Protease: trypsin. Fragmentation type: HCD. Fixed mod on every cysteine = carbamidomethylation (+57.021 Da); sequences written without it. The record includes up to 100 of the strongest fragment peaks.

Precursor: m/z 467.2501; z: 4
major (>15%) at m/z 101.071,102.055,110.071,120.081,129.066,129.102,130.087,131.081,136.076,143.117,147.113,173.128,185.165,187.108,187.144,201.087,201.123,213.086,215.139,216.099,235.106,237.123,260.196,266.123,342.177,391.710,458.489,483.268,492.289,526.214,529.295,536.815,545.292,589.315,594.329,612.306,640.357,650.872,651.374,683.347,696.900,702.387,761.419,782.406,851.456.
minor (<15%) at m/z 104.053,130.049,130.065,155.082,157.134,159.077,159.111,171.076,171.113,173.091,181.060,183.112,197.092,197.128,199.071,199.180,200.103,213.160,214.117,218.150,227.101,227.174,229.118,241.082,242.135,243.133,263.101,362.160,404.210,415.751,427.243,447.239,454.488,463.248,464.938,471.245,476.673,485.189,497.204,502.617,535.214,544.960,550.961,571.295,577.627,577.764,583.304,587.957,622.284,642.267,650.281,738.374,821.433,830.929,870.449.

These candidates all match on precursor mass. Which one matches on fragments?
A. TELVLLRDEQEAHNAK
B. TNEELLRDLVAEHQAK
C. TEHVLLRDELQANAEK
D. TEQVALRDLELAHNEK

B, which is TNEELLRDLVAEHQAK.

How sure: 0.99
Labelled peaks: y1 +K = 147.113, y2 +A = 218.150, y4 +HQ = 483.268, y4(2+) = 242.135, y5 +E = 612.306, y6 +A = 683.347, y6(2+) = 342.177, y7 +V = 782.406, y7(2+) = 391.710, y11(2+) = 640.357, y11(3+) = 427.243, y12(2+) +L = 696.900, y12(3+) = 464.938, y13(2+) +E = 761.419, y14(3+) +E = 550.961, b2 +TN = 216.099, y1-H2O = 129.102, y1-NH3 = 130.087, y2-NH3 = 201.123, b2-NH3 = 199.071, b10-H2O(2+) = 583.304, Imm-Q = 101.071, Imm-E = 102.055, Imm-H = 110.071